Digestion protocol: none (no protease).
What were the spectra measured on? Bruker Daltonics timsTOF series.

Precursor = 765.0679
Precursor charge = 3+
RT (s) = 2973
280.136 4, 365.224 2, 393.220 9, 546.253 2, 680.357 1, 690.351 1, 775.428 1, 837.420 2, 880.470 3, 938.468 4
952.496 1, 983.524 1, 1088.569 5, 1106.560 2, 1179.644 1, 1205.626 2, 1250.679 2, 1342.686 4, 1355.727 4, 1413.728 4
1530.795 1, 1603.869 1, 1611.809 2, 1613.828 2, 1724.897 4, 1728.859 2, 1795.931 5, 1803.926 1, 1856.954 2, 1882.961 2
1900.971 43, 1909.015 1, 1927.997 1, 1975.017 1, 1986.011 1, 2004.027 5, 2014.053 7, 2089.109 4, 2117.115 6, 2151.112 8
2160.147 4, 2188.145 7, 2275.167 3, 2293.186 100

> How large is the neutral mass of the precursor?
2292.182 Da; that is (m/z − 1.00728) times 3.

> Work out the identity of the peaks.
2293.19 → precursor
1900.97 → y18
393.22 → b4
2151.11 → y20
2188.15 → b21
2014.05 → y19
2117.12 → b20
1088.57 → y10
2004.03 → b19
280.14 → b3
2160.15 → a21
2089.11 → a20
1413.73 → b14
1355.73 → y13
938.47 → b9
1342.69 → b13
880.47 → y8
1856.95 → b18
1882.96 → y18-H2O
1106.56 → b11
1205.63 → b12
365.22 → a4
1613.83 → b16
837.42 → b8
546.25 → internal PAEFT
1728.86 → b17
1803.93 → y17
1986.01 → b19-H2O
690.35 → b7
775.43 → y7-H2O
680.36 → y6

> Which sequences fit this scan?
AAHLPAEFTPAVHASLDKFLAS (99%)

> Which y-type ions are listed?
y6, y8, y10, y13, y17, y18, y19 and y20.

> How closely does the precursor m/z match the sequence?
The calculated m/z is 765.0707, so the error is -3.7 ppm.